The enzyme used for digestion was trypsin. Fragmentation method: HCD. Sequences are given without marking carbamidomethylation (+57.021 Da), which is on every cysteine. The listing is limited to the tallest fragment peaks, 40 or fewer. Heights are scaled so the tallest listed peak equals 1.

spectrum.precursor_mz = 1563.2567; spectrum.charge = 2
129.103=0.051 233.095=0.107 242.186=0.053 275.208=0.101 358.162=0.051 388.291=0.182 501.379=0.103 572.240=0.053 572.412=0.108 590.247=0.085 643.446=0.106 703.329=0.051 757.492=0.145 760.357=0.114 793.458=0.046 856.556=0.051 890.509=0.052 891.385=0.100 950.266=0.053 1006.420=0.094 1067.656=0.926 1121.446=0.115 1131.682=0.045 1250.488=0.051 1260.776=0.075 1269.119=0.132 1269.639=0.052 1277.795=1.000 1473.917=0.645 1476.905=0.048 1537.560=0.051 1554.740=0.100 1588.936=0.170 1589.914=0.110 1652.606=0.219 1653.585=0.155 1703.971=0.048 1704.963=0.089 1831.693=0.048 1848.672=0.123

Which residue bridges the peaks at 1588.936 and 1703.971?
The gap comes to 115.035. The residue that fits is aspartate (D), residue mass 115.027.

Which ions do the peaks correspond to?
y2 275.208
y3 388.291
y4 501.379
y5 572.412
y6 643.446
y7 757.492
y8 856.556
y10 1067.656
y12 1277.795
y14 1473.917
y15 1588.936
y16 1703.971
b2 233.095
b5 590.247
b6 703.329
b7 760.357
b8 891.385
b9 1006.420
b10 1121.446
b11 1250.488
b14 1537.560
b15 1652.606
y1-H2O 129.103
y12-NH3 1260.776
b5-H2O 572.240
parent-NH3++ 1554.740
internal-LK 242.186
internal-LED 358.162
y16 M+1 1704.963

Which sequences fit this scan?
TMLEDLGMDDEGDDDPVPLPNVNAAILKK
Assignment confidence: high
Not ruled out: -

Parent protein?
S-phase kinase-associated protein 1 (SKP1, P63208), residues 29 to 57.

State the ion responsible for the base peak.
The signal at m/z 1277.795 corresponds to y12, namely the last 12 residues (PLPNVNAAILKK), charge 1+.

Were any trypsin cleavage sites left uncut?
The number of missed sites is 1: after K28.